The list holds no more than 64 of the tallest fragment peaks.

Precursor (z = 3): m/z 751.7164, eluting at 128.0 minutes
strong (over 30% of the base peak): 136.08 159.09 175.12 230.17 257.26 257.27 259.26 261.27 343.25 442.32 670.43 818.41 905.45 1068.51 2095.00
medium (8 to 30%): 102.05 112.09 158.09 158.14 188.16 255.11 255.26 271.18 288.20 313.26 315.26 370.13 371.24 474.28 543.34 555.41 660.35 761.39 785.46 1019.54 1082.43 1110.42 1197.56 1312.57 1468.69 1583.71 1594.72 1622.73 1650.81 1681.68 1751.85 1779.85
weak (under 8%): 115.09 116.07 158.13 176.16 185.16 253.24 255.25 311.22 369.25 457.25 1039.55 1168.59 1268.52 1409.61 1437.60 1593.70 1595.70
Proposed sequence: (tmt)-IVIDDRDEYSGTGEWIR, 75%
Peak labels: {"imm. E": 102.05, "imm. R-NH3": 112.09, "imm. Y": 136.08, "y1-NH3": 158.09, "imm. W": 159.09, "y1": 175.12, "intact tag": 230.17, "y2-NH3": 271.18, "y2": 288.20, "a1": 315.26, "b1": 343.25, "b2": 442.32, "y3-NH3": 457.25, "y3": 474.28, "b3": 555.41, "y5": 660.35, "b4": 670.43, "y6": 761.39, "b5": 785.46, "y7": 818.41, "y8": 905.45, "b7-NH3": 1039.55, "y9": 1068.51, "b8-NH3": 1168.59, "y10": 1197.56, "y11": 1312.57, "y12": 1468.69, "y13": 1583.71, "b13": 1650.81, "a14": 1751.85, "b14": 1779.85}

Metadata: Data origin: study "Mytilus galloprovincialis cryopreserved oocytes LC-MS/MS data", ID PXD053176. The sample comes from Mytilus galloprovincialis. The sample: material: oocytes; multiplexed conditions: seawater control, DMSO 1.5 M, ethylene glycol 1.5 M, each cryoprotectant with flash freezing or monitored slow freezing; fraction: 3. Digested with trypsin. Instrument = LTQ Orbitrap Elite.